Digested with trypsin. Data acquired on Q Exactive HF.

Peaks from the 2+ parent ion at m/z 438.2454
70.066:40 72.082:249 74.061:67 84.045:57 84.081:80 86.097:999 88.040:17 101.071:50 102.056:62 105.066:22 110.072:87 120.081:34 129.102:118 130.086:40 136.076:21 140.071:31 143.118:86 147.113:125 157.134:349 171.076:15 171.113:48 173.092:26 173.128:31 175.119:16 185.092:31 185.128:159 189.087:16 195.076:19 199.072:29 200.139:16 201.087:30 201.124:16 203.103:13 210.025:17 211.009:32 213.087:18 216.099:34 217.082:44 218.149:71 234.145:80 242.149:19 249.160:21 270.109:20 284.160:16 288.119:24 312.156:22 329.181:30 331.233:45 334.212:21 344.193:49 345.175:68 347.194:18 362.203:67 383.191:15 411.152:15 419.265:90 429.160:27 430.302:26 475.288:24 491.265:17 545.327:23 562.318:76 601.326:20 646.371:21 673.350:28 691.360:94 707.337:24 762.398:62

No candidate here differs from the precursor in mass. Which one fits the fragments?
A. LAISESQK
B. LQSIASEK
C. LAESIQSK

LAESIQSK, listed as C. A count of matched b and y ions gives 6 for A, 4 for B and 8 for C.

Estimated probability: 0.99
Fragment ions:
147.113  y1
234.145  y2
362.203  y3
475.288  y4
562.318  y5
691.360  y6
762.398  y7
185.128  b2
129.102  y1-H2O
130.086  y1-NH3
344.193  y3-H2O
345.175  y3-NH3
673.350  y6-H2O
383.191  b4-H2O
157.134  a2
173.092  int(AE-CO)
173.128  int(SI-CO)
189.087  int(ES-CO)
199.072  int(ES-H2O)
201.087  int(AE)
201.124  int(SI)
216.099  int(QS)
217.082  int(ES)
242.149  int(IQ)
270.109  int(AES-H2O)
288.119  int(AES)
329.181  int(SIQ)
84.045  Imm-E-H2O
84.081  Imm-K-NH3
86.097  Imm-L/I
101.071  Imm-Q
102.056  Imm-E